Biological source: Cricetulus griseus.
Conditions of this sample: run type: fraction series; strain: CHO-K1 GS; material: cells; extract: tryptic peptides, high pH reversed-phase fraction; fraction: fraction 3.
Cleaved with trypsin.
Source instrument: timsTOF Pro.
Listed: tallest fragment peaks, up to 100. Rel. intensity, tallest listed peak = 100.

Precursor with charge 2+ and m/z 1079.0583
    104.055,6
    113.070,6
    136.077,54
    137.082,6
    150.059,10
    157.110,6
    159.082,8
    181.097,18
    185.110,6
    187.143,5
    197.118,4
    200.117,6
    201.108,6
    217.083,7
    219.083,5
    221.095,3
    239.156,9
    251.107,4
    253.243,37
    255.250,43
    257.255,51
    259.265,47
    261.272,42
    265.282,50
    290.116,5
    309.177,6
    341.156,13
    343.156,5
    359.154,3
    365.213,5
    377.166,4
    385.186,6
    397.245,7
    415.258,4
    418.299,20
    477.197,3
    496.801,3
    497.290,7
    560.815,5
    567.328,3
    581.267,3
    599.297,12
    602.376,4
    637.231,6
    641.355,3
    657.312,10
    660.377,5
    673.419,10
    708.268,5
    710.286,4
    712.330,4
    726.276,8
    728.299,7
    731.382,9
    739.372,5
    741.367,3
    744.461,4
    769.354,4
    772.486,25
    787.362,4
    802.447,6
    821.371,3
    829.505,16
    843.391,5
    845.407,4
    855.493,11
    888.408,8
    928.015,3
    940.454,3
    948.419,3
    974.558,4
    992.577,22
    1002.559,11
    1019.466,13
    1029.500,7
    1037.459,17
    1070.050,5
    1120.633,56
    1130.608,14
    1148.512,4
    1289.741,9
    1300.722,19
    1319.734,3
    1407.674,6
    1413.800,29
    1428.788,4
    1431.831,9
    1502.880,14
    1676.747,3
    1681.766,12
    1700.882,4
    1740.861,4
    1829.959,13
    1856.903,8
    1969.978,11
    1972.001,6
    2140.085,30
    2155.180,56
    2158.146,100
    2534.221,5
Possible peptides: {"[TMTpro]-IPSAVGYQPTLATDMGTM": "90%"}
Modifications: a TMTpro tag on the N-terminus; Molecular formula: C88[13C]7H154N20[15N]2O30S2; Precursor mass error: +9.4 ppm; Matched intensity: 30%; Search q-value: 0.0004; Order not shown by the fragments: P2-S3, P9-L11, T13-G16
Ions assigned: immonium M at 104.06, immonium Y at 136.08, immonium Y+i at 137.08, y1 at 150.06, y2 at 251.11, y3-18 at 290.12, b1 at 418.30, b3 at 602.38, y6-18 at 637.23, b4 at 673.42, y7-18 at 708.27, y7 at 726.28, b5 at 772.49, b6 at 829.51, b7-18 at 974.56, b7 at 992.58, y10-18 at 1019.47, y10 at 1037.46, p-18^2 at 1070.05, b8 at 1120.63, y11-17 at 1148.51, b10-18 at 1300.72, b11-18 at 1413.80, b11 at 1431.83, b12 at 1502.88